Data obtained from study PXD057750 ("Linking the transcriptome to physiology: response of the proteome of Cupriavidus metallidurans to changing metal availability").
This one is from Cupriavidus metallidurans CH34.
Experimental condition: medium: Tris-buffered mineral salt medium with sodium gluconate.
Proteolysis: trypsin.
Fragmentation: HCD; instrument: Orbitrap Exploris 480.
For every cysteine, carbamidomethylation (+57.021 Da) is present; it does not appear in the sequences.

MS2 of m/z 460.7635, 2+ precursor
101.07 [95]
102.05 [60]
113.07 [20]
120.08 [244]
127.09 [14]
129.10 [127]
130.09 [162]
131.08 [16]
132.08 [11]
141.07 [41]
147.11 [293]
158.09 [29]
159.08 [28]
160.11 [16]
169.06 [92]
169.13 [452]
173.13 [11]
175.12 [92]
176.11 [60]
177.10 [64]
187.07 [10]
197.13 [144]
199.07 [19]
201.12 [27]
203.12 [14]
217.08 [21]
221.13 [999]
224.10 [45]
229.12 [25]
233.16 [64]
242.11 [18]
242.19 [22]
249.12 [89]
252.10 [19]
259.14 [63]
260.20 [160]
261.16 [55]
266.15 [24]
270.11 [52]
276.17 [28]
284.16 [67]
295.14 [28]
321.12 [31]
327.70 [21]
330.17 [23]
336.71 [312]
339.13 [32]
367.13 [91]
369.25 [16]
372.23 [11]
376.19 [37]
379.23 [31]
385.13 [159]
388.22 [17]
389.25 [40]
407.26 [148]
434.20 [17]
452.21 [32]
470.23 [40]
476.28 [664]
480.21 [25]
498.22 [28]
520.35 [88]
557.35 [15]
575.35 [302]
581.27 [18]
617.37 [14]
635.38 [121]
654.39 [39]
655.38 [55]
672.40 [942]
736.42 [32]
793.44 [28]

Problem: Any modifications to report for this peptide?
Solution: No, none.

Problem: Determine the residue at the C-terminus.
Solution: It is arginine (R).

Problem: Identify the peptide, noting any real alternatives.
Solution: TFPVSITR
Confidence: 0.99

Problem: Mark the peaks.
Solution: {"y1": 175.12, "y2": 276.17, "y3": 389.25, "y4": 476.28, "y5": 575.35, "y6": 672.40, "y6++": 336.71, "b2": 249.12, "y1-NH3": 158.09, "y2-NH3": 259.14, "y3-NH3": 372.23, "y6-H2O": 654.39, "y6-NH3": 655.38, "y6-H2O++": 327.70, "a2": 221.13, "int PV-CO": 169.13, "int SI-CO": 173.13, "int PV": 197.13, "int SI": 201.12, "int PVS-H2O": 266.15, "int PVS": 284.16, "immonium F": 120.08}
Apparently also in the isolation window: EGTDLFLK (2+), giving y1 147.11, b2 187.07, y2 260.20, y3 407.26, y4 520.35, y5 635.38, y6 736.42, y7 793.44